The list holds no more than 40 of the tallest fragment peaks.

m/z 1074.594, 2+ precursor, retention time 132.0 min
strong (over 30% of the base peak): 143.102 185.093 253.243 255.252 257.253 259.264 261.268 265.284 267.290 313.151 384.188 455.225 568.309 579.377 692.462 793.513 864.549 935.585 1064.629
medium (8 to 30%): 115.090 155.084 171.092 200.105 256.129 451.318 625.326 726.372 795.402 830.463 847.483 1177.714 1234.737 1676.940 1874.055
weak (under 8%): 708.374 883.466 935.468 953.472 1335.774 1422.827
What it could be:
#1 [Acetyl]-AAAGAALGTSTGLEAATLQK[TMTpro] [99%]
Mods: acetylation on the N-terminus and a TMTpro tag on K20
Theoretical neutral mass: 2147.1759 Da
Matched intensity: 51%
Protein match: Mitotic spindle organizing protein 2 (Mzt2b, G3IB49)
Location: 2-21
Organism: Cricetulus griseus
Measured neutral mass: 2147.173 Da
Order not fixed by the main ion series: A1-A2
Fragment matches: b2 185.09, internal AAG 200.11, b3 256.13, b4 313.15, b5 384.19, y1 451.32, b6 455.23, b7 568.31, y2 579.38, b8 625.33, y3 692.46, b9-H2O 708.37, b9 726.37, y4 793.51, b10-H2O 795.40, y14 2+ 847.48, y5 864.55, y6 935.59, b12-H2O 953.47, y7 1064.63, y8 1177.71, y9 1234.74, y10 1335.77, y11 1422.83, y14-NH3 1676.94

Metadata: Sample from Cricetulus griseus. Sample details: run type: fraction series; strain: CHO-K1 GS; material: cells; extract: tryptic peptides, high pH reversed-phase fraction; fraction: fraction 3. Digestion enzyme: trypsin. MS/MS acquired on timsTOF Pro.